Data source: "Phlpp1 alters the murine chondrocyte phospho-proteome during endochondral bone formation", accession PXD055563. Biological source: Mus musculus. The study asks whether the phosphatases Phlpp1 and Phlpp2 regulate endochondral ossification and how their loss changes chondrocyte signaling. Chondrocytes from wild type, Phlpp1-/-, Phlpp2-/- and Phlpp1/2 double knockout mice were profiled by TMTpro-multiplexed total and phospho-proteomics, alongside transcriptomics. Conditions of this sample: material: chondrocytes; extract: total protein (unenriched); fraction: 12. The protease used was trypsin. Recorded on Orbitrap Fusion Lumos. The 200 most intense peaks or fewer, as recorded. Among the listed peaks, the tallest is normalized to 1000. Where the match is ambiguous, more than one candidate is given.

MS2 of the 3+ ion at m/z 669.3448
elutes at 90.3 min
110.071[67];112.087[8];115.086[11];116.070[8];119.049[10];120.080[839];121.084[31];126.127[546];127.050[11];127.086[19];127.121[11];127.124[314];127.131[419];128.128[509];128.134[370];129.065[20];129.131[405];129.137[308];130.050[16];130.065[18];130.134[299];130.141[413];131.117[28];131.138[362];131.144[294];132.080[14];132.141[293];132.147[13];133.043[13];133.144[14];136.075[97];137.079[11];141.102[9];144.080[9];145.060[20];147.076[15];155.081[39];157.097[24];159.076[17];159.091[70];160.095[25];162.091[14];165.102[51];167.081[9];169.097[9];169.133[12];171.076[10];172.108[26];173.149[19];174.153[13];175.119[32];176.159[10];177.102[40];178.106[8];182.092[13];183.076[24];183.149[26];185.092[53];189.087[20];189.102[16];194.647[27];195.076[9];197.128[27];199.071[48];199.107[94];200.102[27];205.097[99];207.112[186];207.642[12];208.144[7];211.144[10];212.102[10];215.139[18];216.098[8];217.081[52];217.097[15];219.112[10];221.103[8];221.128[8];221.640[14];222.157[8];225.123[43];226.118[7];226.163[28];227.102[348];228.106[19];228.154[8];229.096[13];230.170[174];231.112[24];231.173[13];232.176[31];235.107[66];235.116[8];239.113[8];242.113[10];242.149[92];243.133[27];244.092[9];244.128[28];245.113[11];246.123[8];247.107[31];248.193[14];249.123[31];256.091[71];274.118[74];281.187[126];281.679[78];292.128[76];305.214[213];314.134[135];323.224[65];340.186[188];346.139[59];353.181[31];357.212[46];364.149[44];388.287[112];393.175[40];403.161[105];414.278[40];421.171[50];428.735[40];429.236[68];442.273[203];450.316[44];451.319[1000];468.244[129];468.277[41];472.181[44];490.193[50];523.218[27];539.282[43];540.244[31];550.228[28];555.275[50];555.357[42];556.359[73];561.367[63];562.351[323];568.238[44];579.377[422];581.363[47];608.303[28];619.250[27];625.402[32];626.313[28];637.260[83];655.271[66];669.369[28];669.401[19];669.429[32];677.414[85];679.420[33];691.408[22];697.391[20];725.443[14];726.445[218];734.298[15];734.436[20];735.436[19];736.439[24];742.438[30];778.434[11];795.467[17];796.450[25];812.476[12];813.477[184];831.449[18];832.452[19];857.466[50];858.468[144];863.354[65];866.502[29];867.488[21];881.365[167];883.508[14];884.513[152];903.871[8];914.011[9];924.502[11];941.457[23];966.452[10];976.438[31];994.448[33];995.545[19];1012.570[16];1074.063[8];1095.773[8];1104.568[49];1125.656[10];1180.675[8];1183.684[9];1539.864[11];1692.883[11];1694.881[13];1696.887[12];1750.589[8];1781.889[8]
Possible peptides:
1) FGSEFSPELQASFQK[TMTpro] - very high
PTMs: a TMTpro tag on K15 | Elemental formula: C86[13C]7H137N19[15N]2O28 | Precursor error: +0.4 ppm | Share of listed intensity explained: 76% | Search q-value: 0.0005 | Organism: Bos taurus | Measured neutral mass: 2005.013 Da | Order taken from the database: F1-G2, P7-E8
Peak labels:
120.080 imm. F
121.084 imm. F 13C
126.127 reporter ion
127.050 internal GS-18
127.121 reporter ion
127.124 reporter ion
127.131 reporter ion
128.128 reporter ion
128.134 reporter ion
129.131 reporter ion
129.137 reporter ion
130.134 reporter ion
130.141 reporter ion
131.138 reporter ion
131.144 reporter ion
132.141 reporter ion
132.147 reporter ion
133.144 reporter ion
145.060 internal GS
157.097 internal SP-28
159.076 internal AS
167.081 internal SP-18
172.108 internal QA-28
177.102 a2
178.106 a2 13C
185.092 internal SP
189.087 internal SE-28
199.071 internal SE-18
199.107 internal PE-28
200.102 internal QA
205.097 b2
207.112 internal FS-28
215.139 internal EL-28
217.081 internal SE
217.097 internal FS-18
225.123 internal EL-18
226.163 y1^2
227.102 internal PE
228.106 internal PE 13C
235.107 internal FS
242.149 internal LQ
243.133 internal EL
274.118 b3-18
281.679 y2-17^2
292.128 b3
305.214 intact tag
314.134 internal SPE
340.186 internal PEL
346.139 internal SEF-18
364.149 internal SEF
393.175 a4
403.161 b4-18
421.171 b4
451.319 y1
468.244 internal PELQ
539.282 internal PELQA
540.244 a5
550.228 b5-18
561.367 y2-18
562.351 y2-17
568.238 b5
579.377 y2
626.313 internal PELQAS
637.260 b6-18
655.271 b6
726.445 y3
795.467 y4-18
796.450 y4-17
813.477 y4
863.354 b8-18
866.502 y5-18
867.488 y5-17
881.365 b8
884.513 y5
966.452 a9
976.438 b9-18
994.448 b9
995.545 y6-17
1012.570 y6
1125.656 y7
1696.887 y12-18